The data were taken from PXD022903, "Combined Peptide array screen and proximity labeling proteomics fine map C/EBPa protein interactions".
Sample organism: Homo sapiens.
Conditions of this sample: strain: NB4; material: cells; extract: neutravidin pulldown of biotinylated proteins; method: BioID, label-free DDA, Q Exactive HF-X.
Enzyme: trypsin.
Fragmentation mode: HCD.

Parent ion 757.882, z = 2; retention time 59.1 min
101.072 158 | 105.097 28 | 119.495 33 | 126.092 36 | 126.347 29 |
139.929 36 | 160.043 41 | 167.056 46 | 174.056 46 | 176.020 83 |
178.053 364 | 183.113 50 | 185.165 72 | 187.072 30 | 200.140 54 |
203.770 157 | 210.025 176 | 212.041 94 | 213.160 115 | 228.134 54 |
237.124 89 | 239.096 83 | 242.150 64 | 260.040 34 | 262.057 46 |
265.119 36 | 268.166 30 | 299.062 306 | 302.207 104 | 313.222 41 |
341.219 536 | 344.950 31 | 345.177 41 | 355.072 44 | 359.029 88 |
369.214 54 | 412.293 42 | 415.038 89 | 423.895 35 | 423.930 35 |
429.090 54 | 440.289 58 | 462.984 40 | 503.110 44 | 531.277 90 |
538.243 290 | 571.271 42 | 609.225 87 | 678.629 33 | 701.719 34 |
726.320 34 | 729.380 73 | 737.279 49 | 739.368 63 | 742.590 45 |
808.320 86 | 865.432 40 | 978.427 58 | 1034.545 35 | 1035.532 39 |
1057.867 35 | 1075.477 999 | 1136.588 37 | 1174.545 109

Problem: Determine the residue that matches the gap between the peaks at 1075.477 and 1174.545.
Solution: The spacing comes out at 99.068. That corresponds to valine (V), residue mass 99.068.

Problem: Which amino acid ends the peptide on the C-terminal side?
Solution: Residue: arginine (R).

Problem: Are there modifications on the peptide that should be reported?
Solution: Yes. Modification entry: carbamidomethylation on C12 and carbamidomethylation on C13.

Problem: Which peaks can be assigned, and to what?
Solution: imm. Q (101.072); a2 (185.165); int QV-CO (200.140); b2 (213.160); int QV (228.134); int LQ (242.150); int PGL (268.166); a3 (313.222); b3 (341.219); a4 (412.293); b4 (440.289); y10++ (538.243); y5 (609.225); y6 (737.279); y7 (808.320); y9 (978.427); y10 (1075.477); y11 (1174.545)

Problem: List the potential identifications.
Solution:
- VLQVPGLAQGGC(cam)C(cam)R: secure

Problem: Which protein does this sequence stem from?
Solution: Zinc finger protein with KRAB and SCAN domains 4 (ZKSCAN4, Q969J2), residues 191 to 204.